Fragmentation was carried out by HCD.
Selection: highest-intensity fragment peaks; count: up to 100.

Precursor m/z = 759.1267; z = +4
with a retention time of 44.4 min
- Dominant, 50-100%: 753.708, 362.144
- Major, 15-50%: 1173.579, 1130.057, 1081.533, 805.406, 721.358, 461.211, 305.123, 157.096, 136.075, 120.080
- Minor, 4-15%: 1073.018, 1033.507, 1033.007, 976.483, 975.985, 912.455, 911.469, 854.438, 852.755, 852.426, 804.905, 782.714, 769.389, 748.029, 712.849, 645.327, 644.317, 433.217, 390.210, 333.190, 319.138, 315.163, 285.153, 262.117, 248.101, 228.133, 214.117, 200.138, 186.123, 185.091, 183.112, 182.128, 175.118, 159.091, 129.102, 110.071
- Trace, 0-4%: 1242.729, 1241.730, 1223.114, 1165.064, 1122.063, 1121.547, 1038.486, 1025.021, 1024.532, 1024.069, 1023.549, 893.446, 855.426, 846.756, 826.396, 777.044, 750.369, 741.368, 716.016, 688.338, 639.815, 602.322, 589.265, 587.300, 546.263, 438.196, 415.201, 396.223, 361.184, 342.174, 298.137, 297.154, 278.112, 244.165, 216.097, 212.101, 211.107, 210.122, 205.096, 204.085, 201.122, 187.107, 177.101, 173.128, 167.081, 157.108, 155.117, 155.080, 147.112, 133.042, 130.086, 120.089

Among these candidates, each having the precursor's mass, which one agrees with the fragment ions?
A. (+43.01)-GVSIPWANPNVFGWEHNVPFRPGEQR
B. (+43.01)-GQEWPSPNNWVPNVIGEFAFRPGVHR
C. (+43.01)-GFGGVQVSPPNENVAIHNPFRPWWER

The answer is C, (+43.01)-GFGGVQVSPPNENVAIHNPFRPWWER.

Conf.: 0.99
Assignments: 110.071 is imm(H) | 120.080 is imm(F) | 129.102 is int GV-CO | 157.096 is int GV | 157.108 is y1-H2O | 159.091 is imm(W) | 167.081 is int SP-H2O | 175.118 is y1 | 177.101 is int FG-CO | 185.091 is int SP | 186.123 is int NV-CO | 187.107 is int VS | 200.138 is int VQ-CO | 205.096 is int FG | 212.101 is int PN | 214.117 is int NV | 228.133 is int VQ | 248.101 is b2 | 262.117 is int FGG | 285.153 is int GVQ | 297.154 is int QVS-H2O | 305.123 is b3 | 315.163 is int QVS | 342.174 is int GGVQ | 361.184 is int FGGV | 362.144 is b4 | 433.217 is a5 | 438.196 is int PPNE | 461.211 is b5 | 587.300 is y8++ | 589.265 is b6 | 644.317 is y9++ | 688.338 is b7 | 712.849 is y10++ | 721.358 is y17+++ | 753.708 is y18+++ | 769.389 is y11++ | 782.714 is y19+++ | 804.905 is y12++ | 805.406 is y12++ iso1 | 854.438 is y13++ | 911.469 is y14++ | 975.985 is y15++ | 976.483 is y15++ iso1 | 1033.007 is y16++ | 1033.507 is y16++ iso1 | 1073.018 is y17-NH3++ | 1081.533 is y17++ | 1121.547 is y18-NH3++ | 1122.063 is b21-H2O++ | 1130.057 is y18++ | 1165.064 is y19-NH3++ | 1173.579 is y8 | 1223.114 is y20++